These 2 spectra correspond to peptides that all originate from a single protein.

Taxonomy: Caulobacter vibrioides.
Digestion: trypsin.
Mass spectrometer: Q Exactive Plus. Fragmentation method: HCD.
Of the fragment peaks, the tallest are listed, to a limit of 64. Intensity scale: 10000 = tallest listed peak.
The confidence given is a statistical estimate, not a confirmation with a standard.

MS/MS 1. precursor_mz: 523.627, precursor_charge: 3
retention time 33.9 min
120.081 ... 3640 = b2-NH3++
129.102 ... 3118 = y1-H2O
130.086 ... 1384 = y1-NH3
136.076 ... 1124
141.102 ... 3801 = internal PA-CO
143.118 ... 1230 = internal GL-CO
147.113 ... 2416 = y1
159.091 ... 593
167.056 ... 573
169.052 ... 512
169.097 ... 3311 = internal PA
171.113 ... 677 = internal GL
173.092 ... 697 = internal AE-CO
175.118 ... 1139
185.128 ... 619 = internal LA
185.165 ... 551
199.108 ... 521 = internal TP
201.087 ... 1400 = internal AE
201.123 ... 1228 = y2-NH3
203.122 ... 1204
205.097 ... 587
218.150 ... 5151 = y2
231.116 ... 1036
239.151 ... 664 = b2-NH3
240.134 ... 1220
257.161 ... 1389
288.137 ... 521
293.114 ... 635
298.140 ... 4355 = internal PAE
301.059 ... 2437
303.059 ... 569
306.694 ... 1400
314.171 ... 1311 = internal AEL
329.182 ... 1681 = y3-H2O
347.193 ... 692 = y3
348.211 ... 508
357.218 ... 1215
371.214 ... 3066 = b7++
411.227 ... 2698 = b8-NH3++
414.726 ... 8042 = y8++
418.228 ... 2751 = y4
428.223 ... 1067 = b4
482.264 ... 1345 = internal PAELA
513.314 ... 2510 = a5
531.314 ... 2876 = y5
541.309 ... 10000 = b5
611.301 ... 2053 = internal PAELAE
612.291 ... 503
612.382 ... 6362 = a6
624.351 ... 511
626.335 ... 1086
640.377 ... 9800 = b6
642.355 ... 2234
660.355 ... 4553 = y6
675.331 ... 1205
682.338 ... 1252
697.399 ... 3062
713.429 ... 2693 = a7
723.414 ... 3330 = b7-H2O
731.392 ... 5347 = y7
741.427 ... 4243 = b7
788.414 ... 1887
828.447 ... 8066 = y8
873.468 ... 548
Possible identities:
  VRDGLVTPAELAEAK, probability 0.99

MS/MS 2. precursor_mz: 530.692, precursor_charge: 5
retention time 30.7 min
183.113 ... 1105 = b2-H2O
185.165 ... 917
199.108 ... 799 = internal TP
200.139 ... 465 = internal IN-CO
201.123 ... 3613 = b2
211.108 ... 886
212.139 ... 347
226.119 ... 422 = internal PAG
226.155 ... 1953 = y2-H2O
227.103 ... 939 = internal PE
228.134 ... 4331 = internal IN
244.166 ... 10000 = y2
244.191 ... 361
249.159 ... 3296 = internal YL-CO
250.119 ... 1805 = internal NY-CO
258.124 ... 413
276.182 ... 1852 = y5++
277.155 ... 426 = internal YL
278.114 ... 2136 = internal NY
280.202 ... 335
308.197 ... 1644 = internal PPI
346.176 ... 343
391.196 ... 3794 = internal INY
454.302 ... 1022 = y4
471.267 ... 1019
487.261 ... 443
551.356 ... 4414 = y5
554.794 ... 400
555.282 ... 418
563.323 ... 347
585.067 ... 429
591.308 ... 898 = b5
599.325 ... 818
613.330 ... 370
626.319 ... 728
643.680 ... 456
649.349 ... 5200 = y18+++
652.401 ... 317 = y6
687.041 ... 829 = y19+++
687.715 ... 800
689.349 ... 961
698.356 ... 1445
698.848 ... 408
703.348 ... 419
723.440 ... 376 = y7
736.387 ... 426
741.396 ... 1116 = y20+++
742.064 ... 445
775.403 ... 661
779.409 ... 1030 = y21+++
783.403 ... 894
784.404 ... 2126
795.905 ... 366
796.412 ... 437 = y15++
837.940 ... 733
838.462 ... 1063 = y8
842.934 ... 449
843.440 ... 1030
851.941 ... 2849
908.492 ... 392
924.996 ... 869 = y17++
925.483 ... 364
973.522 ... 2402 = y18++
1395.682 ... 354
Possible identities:
  TVINYLPEKDRPAGEKDATPPIPK, probability 0.99

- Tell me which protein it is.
  Peptidase, M16 family (CCNA_03699, A0A0H3CC94).

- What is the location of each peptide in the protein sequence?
  VRDGLVTPAELAEAK (373-387), TVINYLPEKDRPAGEKDATPPIPK (450-473).

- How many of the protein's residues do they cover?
  4%, that is 39 of 948 residues.